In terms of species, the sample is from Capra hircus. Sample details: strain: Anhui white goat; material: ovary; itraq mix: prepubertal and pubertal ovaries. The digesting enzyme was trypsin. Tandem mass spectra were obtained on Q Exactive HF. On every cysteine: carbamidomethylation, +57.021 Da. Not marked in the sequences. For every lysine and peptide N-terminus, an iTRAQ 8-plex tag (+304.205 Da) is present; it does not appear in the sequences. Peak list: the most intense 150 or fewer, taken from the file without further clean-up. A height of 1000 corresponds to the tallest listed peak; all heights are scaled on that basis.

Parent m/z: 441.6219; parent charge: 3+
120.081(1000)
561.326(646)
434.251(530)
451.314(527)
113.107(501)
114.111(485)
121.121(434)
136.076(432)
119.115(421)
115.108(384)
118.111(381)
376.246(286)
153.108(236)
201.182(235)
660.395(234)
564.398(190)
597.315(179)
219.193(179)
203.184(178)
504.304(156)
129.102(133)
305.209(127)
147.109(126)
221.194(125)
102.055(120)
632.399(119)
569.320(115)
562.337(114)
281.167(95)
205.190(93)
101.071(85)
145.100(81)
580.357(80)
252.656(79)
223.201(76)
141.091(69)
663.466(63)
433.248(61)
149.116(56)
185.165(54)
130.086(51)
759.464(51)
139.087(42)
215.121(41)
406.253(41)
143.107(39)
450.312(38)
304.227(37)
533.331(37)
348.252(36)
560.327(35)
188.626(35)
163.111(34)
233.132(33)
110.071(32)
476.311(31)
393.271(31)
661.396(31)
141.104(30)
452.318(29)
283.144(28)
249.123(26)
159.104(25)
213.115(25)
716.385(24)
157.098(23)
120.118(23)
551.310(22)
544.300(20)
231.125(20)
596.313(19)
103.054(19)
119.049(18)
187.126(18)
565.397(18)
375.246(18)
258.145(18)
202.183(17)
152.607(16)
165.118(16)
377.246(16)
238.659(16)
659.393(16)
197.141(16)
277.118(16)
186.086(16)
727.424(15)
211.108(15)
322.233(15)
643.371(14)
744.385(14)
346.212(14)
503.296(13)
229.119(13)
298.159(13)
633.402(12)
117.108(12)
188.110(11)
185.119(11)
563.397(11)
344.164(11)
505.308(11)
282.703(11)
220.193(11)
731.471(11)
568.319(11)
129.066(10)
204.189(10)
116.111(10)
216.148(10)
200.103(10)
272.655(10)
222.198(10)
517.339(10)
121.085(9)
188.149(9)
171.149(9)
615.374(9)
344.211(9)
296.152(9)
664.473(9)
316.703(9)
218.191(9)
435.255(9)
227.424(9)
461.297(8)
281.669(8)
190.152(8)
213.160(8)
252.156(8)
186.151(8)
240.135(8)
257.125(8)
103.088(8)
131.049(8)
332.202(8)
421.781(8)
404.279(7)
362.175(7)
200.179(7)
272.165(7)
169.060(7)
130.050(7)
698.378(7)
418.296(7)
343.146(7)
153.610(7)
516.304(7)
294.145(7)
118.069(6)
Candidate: AQGVVLK
P(correct): 0.99
Mods: only the fixed ones
Explained intensity: 48%
Backbone bonds with an ion: 6 of 6
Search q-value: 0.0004
Species: Capra hircus
Observed mass: 1321.844 Da
Interpreted peaks: immonium Q (101.071), reporter (113.107), reporter (114.111), reporter (115.108), reporter (116.111), reporter (117.108), reporter (118.111), reporter (119.115), reporter (120.118), reporter (121.121), y2++ (282.703), cleaved tag (305.209), a1 (348.252), b1 (376.246), b1 isotope (377.246), y1 (451.314), y1 isotope (452.318), a2 (476.311), b2 (504.304), b2 isotope (505.308), a3 (533.331), b3-NH3 (544.300), b3 (561.326), y2 (564.398), y2 isotope (565.397), a4 (632.399), a4 isotope (633.402), b4-NH3 (643.371), b4 (660.395), b4 isotope (661.396), y3 (663.466), y3 isotope (664.473), a5 (731.471), b5 (759.464)